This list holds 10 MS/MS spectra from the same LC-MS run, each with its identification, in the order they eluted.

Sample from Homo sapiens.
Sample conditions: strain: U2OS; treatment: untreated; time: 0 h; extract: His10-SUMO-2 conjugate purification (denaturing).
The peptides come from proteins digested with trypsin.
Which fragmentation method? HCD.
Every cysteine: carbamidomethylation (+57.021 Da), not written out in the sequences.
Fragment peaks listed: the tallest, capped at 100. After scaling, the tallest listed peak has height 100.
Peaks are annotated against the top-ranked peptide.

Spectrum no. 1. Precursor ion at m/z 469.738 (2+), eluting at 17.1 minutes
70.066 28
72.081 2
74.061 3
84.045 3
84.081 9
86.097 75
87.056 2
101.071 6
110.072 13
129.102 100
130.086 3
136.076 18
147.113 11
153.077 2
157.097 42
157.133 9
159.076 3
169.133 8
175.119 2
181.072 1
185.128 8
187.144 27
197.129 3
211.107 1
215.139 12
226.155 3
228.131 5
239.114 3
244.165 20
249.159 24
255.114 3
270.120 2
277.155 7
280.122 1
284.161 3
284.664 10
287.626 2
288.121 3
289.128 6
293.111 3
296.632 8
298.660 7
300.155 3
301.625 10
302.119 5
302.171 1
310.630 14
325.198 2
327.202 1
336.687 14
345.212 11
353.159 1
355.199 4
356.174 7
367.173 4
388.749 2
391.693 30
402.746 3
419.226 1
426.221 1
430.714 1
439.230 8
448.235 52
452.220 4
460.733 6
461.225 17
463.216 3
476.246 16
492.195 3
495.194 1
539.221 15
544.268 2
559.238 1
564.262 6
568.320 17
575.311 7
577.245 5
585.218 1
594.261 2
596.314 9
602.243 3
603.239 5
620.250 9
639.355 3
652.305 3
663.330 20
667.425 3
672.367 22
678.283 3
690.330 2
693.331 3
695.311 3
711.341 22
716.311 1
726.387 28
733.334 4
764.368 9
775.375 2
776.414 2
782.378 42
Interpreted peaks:
- immonium P, 70.066
- immonium T, 74.061
- immonium K-17, 84.081
- immonium L/I, 86.097
- immonium N, 87.056
- immonium H, 110.072
- a_1, 129.102
- y_1-17, 130.086
- y_1, 147.113
- b_1, 157.097
- y_2-18, 226.155
- b_2, 228.131
- int(HT), 239.114
- y_2, 244.165
- y_5^2, 298.660
- y_3-18, 327.202
- y_3, 345.212
- int(NHT), 353.159
- y_6^2, 356.174
- y_7^2, 391.693
- prec-18^2, 460.733
- prec-17^2, 461.225
- b_5, 594.261
- y_5, 596.314
- b_6-17, 678.283
- y_6-18, 693.331
- b_6, 695.311
- y_6, 711.341
- y_7-18, 764.368
- y_7, 782.378
Potential peptides:
#1 (+43.01)-IADNHTPK 0.99
From protein: Small ubiquitin-related modifier 1 (SUMO1, P63165); Organism: Homo sapiens

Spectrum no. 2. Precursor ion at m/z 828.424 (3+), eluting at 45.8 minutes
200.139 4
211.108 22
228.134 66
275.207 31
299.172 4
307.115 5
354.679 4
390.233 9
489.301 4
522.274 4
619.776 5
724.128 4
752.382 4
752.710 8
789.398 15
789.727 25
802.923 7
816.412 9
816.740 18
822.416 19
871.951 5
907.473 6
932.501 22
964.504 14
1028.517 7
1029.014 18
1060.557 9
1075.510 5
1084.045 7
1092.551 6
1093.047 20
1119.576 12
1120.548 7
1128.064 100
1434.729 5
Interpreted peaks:
- a_2, 200.139
- b_2-17, 211.108
- b_2, 228.134
- y_2, 275.207
- b_3, 299.172
- y_3, 390.233
- y_4, 489.301
- y_9-17^2, 522.274
- y_21^3, 752.382
- y_21^3+i, 752.710
- y_15^2, 802.923
- prec-17^3, 822.416
- y_8, 932.501
- y_19^2, 1028.517
- y_19^2+i, 1029.014
- y_9, 1060.557
- y_20^2, 1092.551
- y_20^2+i, 1093.047
- y_21^2, 1128.064
- y_13, 1434.729
Potential peptides:
#1 VQAQENAHGLSSSLQSNELVDKK at M+1 0.90
From protein: Zinc finger CCHC domain-containing protein 7 (ZCCHC7, Q8N3Z6); Organism: Homo sapiens

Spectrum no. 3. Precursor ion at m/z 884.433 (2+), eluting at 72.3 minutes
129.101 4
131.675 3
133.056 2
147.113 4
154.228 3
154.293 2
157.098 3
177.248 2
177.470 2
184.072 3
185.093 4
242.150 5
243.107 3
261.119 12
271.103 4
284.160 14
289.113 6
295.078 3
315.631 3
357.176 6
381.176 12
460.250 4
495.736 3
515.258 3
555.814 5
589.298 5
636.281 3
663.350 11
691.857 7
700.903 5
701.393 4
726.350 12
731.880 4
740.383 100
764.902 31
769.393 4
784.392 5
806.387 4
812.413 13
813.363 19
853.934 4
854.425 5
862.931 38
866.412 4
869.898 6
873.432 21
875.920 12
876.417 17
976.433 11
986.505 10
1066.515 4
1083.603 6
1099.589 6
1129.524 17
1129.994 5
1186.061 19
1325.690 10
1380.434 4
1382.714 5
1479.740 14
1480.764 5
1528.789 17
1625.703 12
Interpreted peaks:
- y_1-18, 129.101
- y_1, 147.113
- int(SP-28), 157.098
- b_2-18, 184.072
- int(SP), 185.093
- a_3, 261.119
- b_3-18, 271.103
- b_3, 289.113
- int(PGPE), 381.176
- y_4, 460.250
- y_5, 589.298
- y_11^2, 663.350
- y_12^2, 691.857
- y_6, 726.350
- y_13-17^2, 731.880
- y_13^2, 740.383
- y_15^2, 812.413
- y_7, 873.432
- prec-17^2, 875.920
- prec-17^2+i, 876.417
- y_8, 986.505
- y_9, 1099.589
- y_11, 1325.690
- y_12, 1382.714
- y_13, 1479.740
Potential peptides:
#1 (+43.01)-TGSPGPELLFHEGQQK 0.99
From protein: Zinc finger MYM-type protein 3 (ZMYM3, Q14202); Organism: Homo sapiens

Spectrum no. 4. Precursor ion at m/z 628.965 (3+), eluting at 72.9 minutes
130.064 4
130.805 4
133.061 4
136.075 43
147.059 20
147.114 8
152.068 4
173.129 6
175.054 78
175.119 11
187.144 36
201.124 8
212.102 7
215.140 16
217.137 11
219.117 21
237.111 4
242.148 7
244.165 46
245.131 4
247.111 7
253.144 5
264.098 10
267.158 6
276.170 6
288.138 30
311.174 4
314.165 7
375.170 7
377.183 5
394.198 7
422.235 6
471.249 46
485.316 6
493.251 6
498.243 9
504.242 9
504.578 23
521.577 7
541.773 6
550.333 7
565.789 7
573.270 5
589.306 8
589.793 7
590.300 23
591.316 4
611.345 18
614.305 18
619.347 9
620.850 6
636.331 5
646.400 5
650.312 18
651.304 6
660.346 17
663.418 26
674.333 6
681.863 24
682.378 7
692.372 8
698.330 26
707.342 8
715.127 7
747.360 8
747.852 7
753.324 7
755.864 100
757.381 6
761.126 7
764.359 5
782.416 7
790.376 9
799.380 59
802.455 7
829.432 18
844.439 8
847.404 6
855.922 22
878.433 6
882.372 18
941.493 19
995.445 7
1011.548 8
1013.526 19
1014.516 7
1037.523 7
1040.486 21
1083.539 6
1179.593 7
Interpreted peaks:
- a_1, 147.059
- b_1, 175.054
- y_1, 175.119
- y_2, 276.170
- b_2, 288.138
- b_3, 375.170
- y_13^3, 504.242
- y_11^2, 650.312
- y_6, 692.372
- y_12-18^2, 698.330
- y_12^2, 707.342
- y_13^2, 755.864
- y_14-18^2, 790.376
- y_14^2, 799.380
- y_7, 829.432
- y_15-17^2, 847.404
- y_15^2, 855.922
- y_9, 1037.523
Potential peptides:
#1 (+43.01)-MLSPNFDAHHTAMLTR 0.99
From protein: One cut domain family member 2 (ONECUT2, O95948); Organism: Homo sapiens

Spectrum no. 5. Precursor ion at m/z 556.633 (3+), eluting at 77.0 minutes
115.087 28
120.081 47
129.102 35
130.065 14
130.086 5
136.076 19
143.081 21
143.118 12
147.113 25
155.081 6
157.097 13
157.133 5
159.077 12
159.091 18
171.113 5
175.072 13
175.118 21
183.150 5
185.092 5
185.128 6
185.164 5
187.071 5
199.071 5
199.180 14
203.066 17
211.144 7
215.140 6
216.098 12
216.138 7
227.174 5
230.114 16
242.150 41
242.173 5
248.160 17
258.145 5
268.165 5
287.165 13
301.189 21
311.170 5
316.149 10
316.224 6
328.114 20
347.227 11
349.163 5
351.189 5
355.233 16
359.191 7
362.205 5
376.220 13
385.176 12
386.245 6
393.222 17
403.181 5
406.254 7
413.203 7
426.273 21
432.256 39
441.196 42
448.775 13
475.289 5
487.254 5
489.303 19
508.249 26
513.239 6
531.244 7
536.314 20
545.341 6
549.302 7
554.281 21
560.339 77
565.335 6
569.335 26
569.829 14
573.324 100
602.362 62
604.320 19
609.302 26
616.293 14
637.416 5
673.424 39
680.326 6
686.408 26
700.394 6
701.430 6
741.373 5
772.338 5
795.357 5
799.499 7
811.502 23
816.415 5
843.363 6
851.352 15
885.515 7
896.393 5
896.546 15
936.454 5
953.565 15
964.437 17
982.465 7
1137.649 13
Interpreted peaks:
- y_1-18, 129.102
- y_1-17, 130.086
- y_1, 147.113
- a_2, 175.072
- b_2, 203.066
- int(GPL), 268.165
- y_5^2, 287.165
- b_3, 316.149
- y_3, 347.227
- b_4, 403.181
- y_8^2, 448.775
- b_5, 531.244
- int(PSGPLL), 565.335
- y_5, 573.324
- y_6, 686.408
- y_8, 896.546
- y_9, 953.565
- y_11, 1137.649
Potential peptides:
#1 SDISQPSGPLLPELSK 0.99
From protein: Zinc finger protein 106 (ZNF106, Q9H2Y7); Organism: Homo sapiens

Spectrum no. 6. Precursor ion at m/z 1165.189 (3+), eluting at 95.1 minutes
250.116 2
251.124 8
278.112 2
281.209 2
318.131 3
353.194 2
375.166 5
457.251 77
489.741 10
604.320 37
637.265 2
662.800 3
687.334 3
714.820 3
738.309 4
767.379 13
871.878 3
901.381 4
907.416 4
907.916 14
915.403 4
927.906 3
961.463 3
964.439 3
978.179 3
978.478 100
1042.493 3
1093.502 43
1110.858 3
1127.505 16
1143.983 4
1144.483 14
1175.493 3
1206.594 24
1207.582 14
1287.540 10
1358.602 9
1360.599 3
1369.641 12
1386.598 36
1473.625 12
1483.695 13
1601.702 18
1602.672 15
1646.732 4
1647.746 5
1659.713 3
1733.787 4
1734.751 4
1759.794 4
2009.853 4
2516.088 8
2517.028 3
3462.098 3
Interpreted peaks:
- int(YN-28), 250.116
- int(YN), 278.112
- b_3, 318.131
- int(PNY), 375.166
- y_4, 457.251
- y_8^2, 489.741
- y_5, 604.320
- y_6, 767.379
- b_15-17^2, 871.878
- b_16-17^2, 915.403
- y_8-17, 961.463
- b_8, 964.439
- y_8, 978.478
- y_9, 1093.502
- b_9, 1127.505
- b_19^2, 1143.983
- b_19^2+i, 1144.483
- y_10, 1206.594
- b_10, 1287.540
- a_11, 1358.602
- y_11, 1369.641
- b_11, 1386.598
- b_12, 1473.625
- y_12, 1483.695
- b_13, 1601.702
- b_27^2, 1602.672
- y_13, 1646.732
- y_13+i, 1647.746
- b_28^2, 1659.713
- y_14, 1733.787
- b_17, 2009.853
Potential peptides:
#1 SETFLDRDYCVSQGTSYNYLDPNYFPANR at M+1 0.90
From protein: ZZ-type zinc finger-containing protein 3 (ZZZ3, Q8IYH5); Organism: Homo sapiens

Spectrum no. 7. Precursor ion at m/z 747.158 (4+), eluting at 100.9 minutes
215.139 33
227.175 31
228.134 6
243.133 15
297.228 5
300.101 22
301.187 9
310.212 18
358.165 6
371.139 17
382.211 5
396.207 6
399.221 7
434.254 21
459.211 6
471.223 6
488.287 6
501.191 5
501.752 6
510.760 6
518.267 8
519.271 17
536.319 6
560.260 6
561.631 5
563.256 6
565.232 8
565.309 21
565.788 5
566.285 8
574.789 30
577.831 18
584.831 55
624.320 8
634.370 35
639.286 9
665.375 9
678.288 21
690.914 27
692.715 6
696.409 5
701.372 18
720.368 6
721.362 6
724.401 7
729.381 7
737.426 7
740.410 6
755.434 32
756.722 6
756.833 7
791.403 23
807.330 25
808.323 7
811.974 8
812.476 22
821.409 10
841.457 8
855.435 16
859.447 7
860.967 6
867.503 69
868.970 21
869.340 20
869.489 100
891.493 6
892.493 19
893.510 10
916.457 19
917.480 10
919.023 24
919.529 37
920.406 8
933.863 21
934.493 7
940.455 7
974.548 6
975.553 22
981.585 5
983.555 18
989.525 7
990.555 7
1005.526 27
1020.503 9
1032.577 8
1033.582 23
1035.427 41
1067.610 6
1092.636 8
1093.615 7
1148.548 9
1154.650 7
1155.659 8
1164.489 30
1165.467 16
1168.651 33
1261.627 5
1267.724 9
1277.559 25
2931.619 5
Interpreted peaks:
- b_2, 227.175
- y_3, 301.187
- b_7^2, 396.207
- y_8^2, 434.254
- b_9-18^2, 501.752
- b_9^2, 510.760
- b_5, 565.309
- b_10-18^2, 565.788
- b_10-18^2+i, 566.285
- b_10^2, 574.789
- y_11^2, 577.831
- b_11^2, 624.320
- y_12^2, 634.370
- y_13^2, 690.914
- y_14^2, 755.434
- b_7, 791.403
- y_15^2, 811.974
- y_15^2+i, 812.476
- b_15^2, 859.447
- y_16-17^2, 860.967
- y_8, 867.503
- y_16^2, 869.489
- y_17^2, 919.023
- y_17^2+i, 919.529
- y_18-17^2, 974.548
- b_9, 1020.503
- y_10, 1067.610
- y_11, 1154.650
- y_11+i, 1155.659
- y_12, 1267.724
Potential peptides:
#1 ILSHNPETQQVDIEILSSLPALREPGK at M+1 0.90
From protein: Coilin (COIL, P38432); Organism: Homo sapiens

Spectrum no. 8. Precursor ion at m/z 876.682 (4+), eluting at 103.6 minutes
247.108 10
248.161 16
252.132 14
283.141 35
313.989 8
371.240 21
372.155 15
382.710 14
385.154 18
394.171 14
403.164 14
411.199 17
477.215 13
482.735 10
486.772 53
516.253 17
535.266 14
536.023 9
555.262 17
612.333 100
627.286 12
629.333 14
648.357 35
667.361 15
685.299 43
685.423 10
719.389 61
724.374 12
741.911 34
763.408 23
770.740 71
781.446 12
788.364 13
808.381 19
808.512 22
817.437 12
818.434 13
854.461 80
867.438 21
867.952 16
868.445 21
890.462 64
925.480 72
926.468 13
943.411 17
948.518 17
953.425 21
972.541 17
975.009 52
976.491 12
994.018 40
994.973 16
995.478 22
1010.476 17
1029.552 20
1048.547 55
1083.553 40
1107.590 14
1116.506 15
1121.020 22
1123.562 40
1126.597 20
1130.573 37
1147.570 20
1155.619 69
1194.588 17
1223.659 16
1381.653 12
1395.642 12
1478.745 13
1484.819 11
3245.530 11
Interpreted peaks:
- y_2, 248.161
- int(PPG), 252.132
- int(PAN), 283.141
- b_3-17, 372.155
- int(PANQ), 411.199
- y_10^2, 486.772
- y_5, 535.266
- y_13^2, 612.333
- y_6, 648.357
- b_6-17, 685.299
- y_7, 719.389
- y_19^2, 925.480
- y_10, 972.541
- y_20^2, 975.009
- b_18^2, 1010.476
- y_11, 1029.552
- y_21^2, 1048.547
- y_12, 1126.597
- y_23^2, 1194.588
- y_13, 1223.659
Potential peptides:
#1 QYPANQGQEVEYFVAGTHPYPPGPGVALTADTK at M+1 0.85
#2 none of these 0.15
From protein: Pleiotropic regulator 1 (PLRG1, O43660); Organism: Homo sapiens

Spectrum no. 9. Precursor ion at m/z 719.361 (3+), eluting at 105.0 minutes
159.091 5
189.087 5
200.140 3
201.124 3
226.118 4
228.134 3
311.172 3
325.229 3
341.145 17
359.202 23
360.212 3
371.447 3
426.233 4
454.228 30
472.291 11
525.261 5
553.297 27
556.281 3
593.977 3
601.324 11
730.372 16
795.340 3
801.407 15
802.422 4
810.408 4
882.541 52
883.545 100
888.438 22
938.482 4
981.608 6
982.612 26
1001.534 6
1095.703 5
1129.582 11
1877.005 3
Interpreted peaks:
- immonium W, 159.091
- a_2, 189.087
- y_4-17^2, 228.134
- y_3, 359.202
- y_4, 472.291
- int(PEGLQ), 525.261
- y_10-18^2, 556.281
- y_5, 601.324
- y_6, 730.372
- y_7, 801.407
- y_8, 888.438
- y_9, 1001.534
- y_10, 1129.582
Potential peptides:
#1 DTPEGLQWVQLSAEEIPSR at M+1 0.90
From protein: Bromodomain adjacent to zinc finger domain protein 2A (BAZ2A, Q9UIF9); Organism: Homo sapiens

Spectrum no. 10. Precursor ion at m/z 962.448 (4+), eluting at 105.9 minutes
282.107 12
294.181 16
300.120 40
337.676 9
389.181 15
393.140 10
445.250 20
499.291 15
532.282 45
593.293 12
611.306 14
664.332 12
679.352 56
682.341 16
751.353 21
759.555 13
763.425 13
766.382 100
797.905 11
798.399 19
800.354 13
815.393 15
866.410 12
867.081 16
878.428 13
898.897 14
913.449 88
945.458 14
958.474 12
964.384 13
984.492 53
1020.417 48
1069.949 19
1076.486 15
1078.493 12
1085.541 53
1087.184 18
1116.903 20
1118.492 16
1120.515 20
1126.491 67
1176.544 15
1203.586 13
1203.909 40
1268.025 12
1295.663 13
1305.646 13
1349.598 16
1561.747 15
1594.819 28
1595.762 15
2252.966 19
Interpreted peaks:
- int(PDS-18), 282.107
- int(PDS), 300.120
- y_4, 445.250
- y_5, 532.282
- int(PDSPIT), 611.306
- y_6, 679.352
- y_7, 766.382
- y_15^2, 797.905
- y_8, 913.449
- y_9, 984.492
- b_17^2, 1020.417
- b_18^2, 1069.949
- y_10, 1085.541
- b_10-17, 1118.492
- b_19^2, 1126.491
- y_12, 1295.663
Potential peptides:
#1 IENDQQHQAAELECEEDVIPDSPITAFSFSGVNR at M+1 0.90
From protein: DNA endonuclease RBBP8 (RBBP8, Q99708); Organism: Homo sapiens